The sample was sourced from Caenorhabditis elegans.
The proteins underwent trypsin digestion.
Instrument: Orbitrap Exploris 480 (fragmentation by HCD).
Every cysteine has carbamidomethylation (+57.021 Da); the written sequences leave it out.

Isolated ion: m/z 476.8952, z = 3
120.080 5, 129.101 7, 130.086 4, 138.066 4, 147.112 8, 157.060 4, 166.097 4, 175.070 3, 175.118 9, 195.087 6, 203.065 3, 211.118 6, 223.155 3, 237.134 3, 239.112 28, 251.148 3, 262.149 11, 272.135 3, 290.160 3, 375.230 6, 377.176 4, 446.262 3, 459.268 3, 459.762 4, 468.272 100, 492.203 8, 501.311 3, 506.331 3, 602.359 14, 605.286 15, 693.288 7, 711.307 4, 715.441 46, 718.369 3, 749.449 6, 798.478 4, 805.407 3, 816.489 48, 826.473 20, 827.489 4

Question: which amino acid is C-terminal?
R, that is, arginine.

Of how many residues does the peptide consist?
13 residues.

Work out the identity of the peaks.
y1 175.118, b2 237.134, y2 262.149, y3 377.176, y4 492.203, y5 605.286, b7-18 693.288, b7 711.307, y6 718.369, y7 805.407

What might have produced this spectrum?
VHGDSQSLLDDSR
Reliability: 0.99
Other contenders: none in contention

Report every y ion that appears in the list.
y1, y2, y3, y4, y5, y6 and y7.